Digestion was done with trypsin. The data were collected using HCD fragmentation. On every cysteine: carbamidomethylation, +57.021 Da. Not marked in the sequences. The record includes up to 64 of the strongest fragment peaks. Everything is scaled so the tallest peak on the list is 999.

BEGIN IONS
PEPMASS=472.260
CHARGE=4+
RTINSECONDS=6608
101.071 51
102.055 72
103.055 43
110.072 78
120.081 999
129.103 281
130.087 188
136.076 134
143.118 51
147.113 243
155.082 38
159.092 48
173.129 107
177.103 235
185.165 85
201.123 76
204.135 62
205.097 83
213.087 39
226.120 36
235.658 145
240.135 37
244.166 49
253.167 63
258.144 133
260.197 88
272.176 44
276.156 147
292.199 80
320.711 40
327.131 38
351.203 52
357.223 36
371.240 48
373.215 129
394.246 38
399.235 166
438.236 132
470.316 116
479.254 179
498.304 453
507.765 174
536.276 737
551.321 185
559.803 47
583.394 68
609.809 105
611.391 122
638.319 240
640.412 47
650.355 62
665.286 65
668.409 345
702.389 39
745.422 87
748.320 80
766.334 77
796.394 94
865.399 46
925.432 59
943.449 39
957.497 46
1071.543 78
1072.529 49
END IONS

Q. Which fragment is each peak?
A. y1+ +K (147.113), y2+ +E (276.156), y6+ (745.422), y6++ (373.215), y8+ +PD (957.497), y8++ (479.254), y9++ +G (507.765), y10+ +G (1071.543), y10++ (536.276), y11++ +F (609.809), y12++ +G (638.319), b3+ +IRE (399.235), b4+ +V (498.304), b5+ +L (611.391), b6+ +G (668.409), y1-H2O+ (129.103), y1-NH3+ (130.087), y2-H2O+ (258.144), b2-NH3+ (253.167), a3+ (371.240), a5+ (583.394), a6+ (640.412), internal-GP (155.082), internal-GF-CO (177.103), internal-GF (205.097), internal-PD (213.087), internal-GGPD (327.131), immonium E (102.055), immonium F (120.081)

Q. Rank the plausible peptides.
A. IREVLGFGGPDARLEEK
ID confidence: 99%